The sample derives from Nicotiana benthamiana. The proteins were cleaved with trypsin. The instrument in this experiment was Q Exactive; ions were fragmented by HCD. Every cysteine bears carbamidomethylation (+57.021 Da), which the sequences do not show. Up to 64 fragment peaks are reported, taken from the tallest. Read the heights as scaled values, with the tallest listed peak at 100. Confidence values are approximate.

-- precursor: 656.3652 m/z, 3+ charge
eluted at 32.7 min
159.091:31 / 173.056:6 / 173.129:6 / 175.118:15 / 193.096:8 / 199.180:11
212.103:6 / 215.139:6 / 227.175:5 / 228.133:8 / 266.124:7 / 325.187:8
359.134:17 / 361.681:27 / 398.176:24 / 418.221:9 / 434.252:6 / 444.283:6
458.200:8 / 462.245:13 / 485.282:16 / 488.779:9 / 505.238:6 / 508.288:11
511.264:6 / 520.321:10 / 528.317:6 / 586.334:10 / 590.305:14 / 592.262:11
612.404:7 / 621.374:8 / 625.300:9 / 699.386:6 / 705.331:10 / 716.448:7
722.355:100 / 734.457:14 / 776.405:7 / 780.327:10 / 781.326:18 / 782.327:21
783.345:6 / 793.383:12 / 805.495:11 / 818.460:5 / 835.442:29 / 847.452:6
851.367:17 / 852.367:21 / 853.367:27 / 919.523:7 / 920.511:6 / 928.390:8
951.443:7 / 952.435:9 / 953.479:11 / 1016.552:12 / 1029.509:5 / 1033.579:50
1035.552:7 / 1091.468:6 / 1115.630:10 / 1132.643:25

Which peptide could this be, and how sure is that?
LLGHVTIANGGVLPNIHQN
Estimated confidence: 0.99

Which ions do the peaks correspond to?
y6 at 722.36, b11 at 1033.58, y7 at 835.44, y6 2+ at 361.68, b12 at 1132.64, y3 at 398.18, b7 at 734.46, int PNIHQ at 590.31, int PNIH at 462.25, b11-NH3 at 1016.55, b8 at 805.50, a2 at 199.18, b11-H2O 2+ at 508.29, b12-NH3 at 1115.63, b5 at 520.32, y6-NH3 at 705.33, y5 at 625.30, b10 2+ at 488.78, y7 2+ at 418.22, int LPN at 325.19, b6 at 621.37, int NI at 228.13, int HQ at 266.12, b7-H2O at 716.45, b9 at 919.52, int TI at 215.14, int PN at 212.10, y4 at 511.26, b2 at 227.18

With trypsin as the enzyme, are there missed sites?
It has none.

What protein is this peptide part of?
Histone H2A (LOC104246844, A0A1U7YAA0, Nicotiana sylvestris), residues 104 to 122 (not unique: other genes encoding it, 1).

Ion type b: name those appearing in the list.
b2, b5, b6, b7, b8, b9, b10, b11 and b12.

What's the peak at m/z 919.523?
m/z 919.523 is assigned as b9, that is, the first 9 residues (LLGHVTIAN), charge 1+.